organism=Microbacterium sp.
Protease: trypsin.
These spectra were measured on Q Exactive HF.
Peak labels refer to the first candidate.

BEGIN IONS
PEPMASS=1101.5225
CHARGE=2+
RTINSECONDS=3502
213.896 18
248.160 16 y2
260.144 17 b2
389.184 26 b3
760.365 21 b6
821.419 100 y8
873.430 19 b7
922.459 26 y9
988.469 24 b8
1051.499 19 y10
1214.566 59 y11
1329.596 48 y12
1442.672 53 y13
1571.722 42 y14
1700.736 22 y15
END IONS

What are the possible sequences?
1. MKELEELDYETPANSGFTK, probability 0.99